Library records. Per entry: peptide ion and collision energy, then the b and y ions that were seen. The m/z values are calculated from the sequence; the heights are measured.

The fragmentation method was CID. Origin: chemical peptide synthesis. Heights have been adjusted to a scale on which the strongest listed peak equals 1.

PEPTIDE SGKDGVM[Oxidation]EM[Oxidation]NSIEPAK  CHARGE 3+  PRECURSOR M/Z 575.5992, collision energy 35
194.595, 0.001 (b4^2); 218.150, 0.042 (y2); 223.106, 0.003 (b5^2); 273.156, 0.077 (b3); 279.168, 0.004 (y5^2);
315.203, 1.000 (y3); 322.684, 0.006 (y6^2); 346.158, 0.095 (b7^2); 379.706, 0.016 (y7^2); 388.183, 0.106 (b4);
410.679, 0.112 (b8^2); 444.245, 0.410 (y4); 445.204, 0.119 (b5); 453.223, 0.121 (y8^2); 484.197, 0.382 (b9^2);
517.745, 0.161 (y9^2); 541.218, 0.372 (b10^2); 544.273, 0.568 (b6); 557.329, 0.743 (y5); 584.734, 0.064 (b11^2);
591.263, 0.302 (y10^2); 640.797, 0.046 (y11^2); 641.276, 0.149 (b12^2); 644.361, 0.412 (y6); 669.307, 0.041 (y12^2);
691.308, 0.287 (b7); 705.797, 0.721 (b13^2); 726.821, 0.103 (y13^2); 754.324, 0.034 (b14^2); 758.404, 0.596 (y7);
789.842, 0.162 (b15^2); 790.868, 0.170 (y14^2); 819.379, 0.044 (y15^2); 820.351, 0.170 (b8); 905.440, 0.108 (y8);
967.386, 0.049 (b9); 1034.482, 0.113 (y9); 1081.429, 0.015 (b10); 1168.461, 0.005 (b11); 1181.518, 0.003 (y10);
1280.586, 0.001 (y11); 1281.545, 0.004 (b12); 1410.588, 0.002 (b13)

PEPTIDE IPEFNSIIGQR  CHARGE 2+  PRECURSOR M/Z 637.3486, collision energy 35
211.144, 0.015 (b2); 303.178, 0.009 (y2); 337.203, 0.001 (y6^2); 340.187, 0.024 (b3); 360.199, 0.124 (y3);
394.225, 0.001 (y7^2); 467.759, 0.002 (y8^2); 473.283, 0.137 (y4); 487.255, 0.017 (b4); 532.280, 0.006 (y9^2);
580.807, 1.000 (y10^2); 586.367, 0.054 (y5); 601.298, 0.028 (b5); 673.399, 0.099 (y6); 688.330, 0.031 (b6);
787.442, 0.146 (y7); 801.414, 0.035 (b7); 914.498, 0.029 (b8); 934.510, 0.194 (y8); 971.520, 0.003 (b9);
1063.553, 0.141 (y9); 1099.578, 0.010 (b10); 1160.606, 0.041 (y10)

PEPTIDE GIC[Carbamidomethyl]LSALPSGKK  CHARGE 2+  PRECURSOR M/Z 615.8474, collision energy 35
275.208, 0.016 (y2); 315.203, 0.009 (y6^2); 331.143, 0.309 (b3); 332.229, 0.055 (y3); 394.237, 0.007 (y8^2);
419.261, 0.018 (y4); 444.228, 0.044 (b4); 516.314, 0.621 (y5); 530.795, 1.000 (y10^2); 531.260, 1.000 (b5);
542.795, 0.016 (b11^2); 587.337, 0.045 (y11^2); 602.297, 0.102 (b6); 629.398, 0.179 (y6); 700.435, 0.309 (y7);
715.381, 0.164 (b7); 787.467, 0.661 (y8); 812.433, 0.014 (b8); 899.466, 0.011 (b9); 900.551, 0.338 (y9);
956.487, 0.009 (b10); 1060.582, 0.131 (y10); 1084.582, 0.047 (b11)

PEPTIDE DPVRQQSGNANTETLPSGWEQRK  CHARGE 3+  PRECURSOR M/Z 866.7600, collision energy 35
303.214, 0.016 (y2); 312.155, 0.011 (b3); 402.212, 0.019 (y6^2); 406.206, 0.002 (b7^2); 431.272, 0.064 (y3);
468.257, 0.021 (b4); 491.739, 0.008 (b9^2); 494.254, 0.266 (y8^2); 527.257, 0.032 (b10^2); 550.796, 0.061 (y9^2);
560.315, 0.051 (y4); 584.279, 0.037 (b11^2); 596.315, 0.024 (b5); 601.320, 0.064 (y10^2); 634.803, 0.062 (b12^2);
665.841, 0.016 (y11^2); 699.324, 0.022 (b13^2); 716.365, 0.044 (y12^2); 724.374, 0.068 (b6); 746.394, 0.062 (y5);
749.848, 0.053 (b14^2); 773.386, 0.030 (y13^2); 803.416, 0.124 (y6); 806.390, 0.065 (b15^2); 808.905, 0.030 (y14^2);
811.406, 0.052 (b7); 854.916, 0.084 (b16^2); 868.427, 0.002 (b8); 890.448, 0.062 (y7); 894.437, 0.019 (y16^2);
898.432, 0.013 (b17^2); 926.943, 0.006 (b18^2); 937.953, 0.022 (y17^2); 982.470, 0.039 (b9); 987.501, 1.000 (y8);
1053.507, 0.070 (b10); 1066.012, 0.021 (y19^2); 1084.504, 0.017 (b20^2); 1100.585, 0.081 (y9); 1148.533, 0.013 (b21^2);
1167.550, 0.064 (b11); 1201.632, 0.099 (y10); 1226.584, 0.034 (b22^2); 1268.598, 0.019 (b12); 1330.675, 0.035 (y11);
1397.640, 0.022 (b13); 1431.723, 0.015 (y12); 1498.688, 0.023 (b14); 1545.766, 0.003 (y13); 1611.772, 0.053 (b15);
1787.867, 0.001 (y16); 1852.878, 0.001 (b18)

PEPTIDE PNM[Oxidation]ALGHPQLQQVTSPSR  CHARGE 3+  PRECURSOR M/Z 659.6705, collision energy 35
212.103, 0.070 (b2); 262.151, 0.064 (y2); 274.145, 0.013 (y5^2); 359.138, 0.117 (b3); 359.204, 0.117 (y3);
369.174, 0.030 (b7^2); 417.700, 0.021 (b8^2); 430.175, 0.064 (b4); 446.236, 0.110 (y4); 451.738, 0.023 (y8^2);
481.729, 0.210 (b9^2); 508.280, 0.079 (y9^2); 538.271, 0.149 (b10^2); 543.260, 0.087 (b5); 547.283, 0.386 (y5);
572.309, 0.041 (y10^2); 600.281, 0.133 (b6); 602.301, 0.275 (b11^2); 620.836, 1.000 (y11^2); 646.352, 0.252 (y6);
666.330, 0.051 (b12^2); 689.365, 0.040 (y12^2); 715.864, 0.110 (b13^2); 717.876, 0.158 (y13^2); 737.340, 0.452 (b7);
766.388, 0.039 (b14^2); 774.410, 0.396 (y7); 774.418, 0.396 (y14^2); 809.904, 0.331 (b15^2); 809.937, 0.331 (y15^2);
834.393, 0.063 (b8); 858.430, 0.076 (b16^2); 883.454, 0.439 (y16^2); 902.469, 0.185 (y8); 940.476, 0.224 (y17^2);
962.451, 0.053 (b9); 1015.553, 0.125 (y9); 1075.535, 0.052 (b10); 1143.612, 0.047 (y10); 1203.594, 0.029 (b11);
1240.664, 0.073 (y11)

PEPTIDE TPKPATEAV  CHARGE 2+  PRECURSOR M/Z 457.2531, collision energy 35
189.123, 0.081 (y2); 199.108, 0.008 (b2); 298.674, 0.008 (b6^2); 318.166, 0.014 (y3); 327.203, 0.025 (b3);
358.203, 0.003 (y7^2); 363.195, 0.158 (b7^2); 398.714, 1.000 (b8^2); 406.729, 0.047 (y8^2); 419.214, 0.015 (y4);
490.251, 0.002 (y5); 495.293, 0.012 (b5); 587.304, 0.030 (y6); 596.340, 0.048 (b6); 715.398, 0.016 (y7);
725.383, 0.227 (b7); 796.420, 0.253 (b8); 812.451, 0.002 (y8)

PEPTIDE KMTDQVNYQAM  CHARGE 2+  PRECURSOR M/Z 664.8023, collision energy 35
221.095, 0.104 (y2); 260.143, 0.008 (b2); 349.154, 0.058 (y3); 352.176, 0.012 (b6^2); 361.190, 0.027 (b3);
409.197, 0.009 (b7^2); 476.217, 0.257 (b4); 490.729, 0.073 (b8^2); 512.217, 0.100 (y4); 554.758, 0.164 (b9^2);
590.277, 1.000 (b10^2); 604.276, 0.081 (b5); 626.260, 0.150 (y5); 703.344, 0.283 (b6); 725.329, 0.092 (y6);
817.387, 0.193 (b7); 853.387, 0.047 (y7); 968.414, 0.021 (y8); 980.451, 0.229 (b8); 1069.462, 0.027 (y9);
1108.509, 0.458 (b9); 1179.546, 0.078 (b10); 1200.502, 0.004 (y10)

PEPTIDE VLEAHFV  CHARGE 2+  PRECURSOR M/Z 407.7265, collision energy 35
118.086, 0.001 (y1); 213.160, 0.316 (b2); 237.129, 0.001 (y4^2); 265.155, 0.015 (y2); 301.650, 0.002 (y5^2);
342.202, 0.038 (b3); 349.187, 0.022 (b6^2); 358.192, 0.046 (y6^2); 402.214, 0.005 (y3); 413.239, 0.001 (b4);
473.251, 0.111 (y4); 550.298, 0.012 (b5); 602.293, 1.000 (y5); 697.367, 0.014 (b6); 715.377, 0.096 (y6)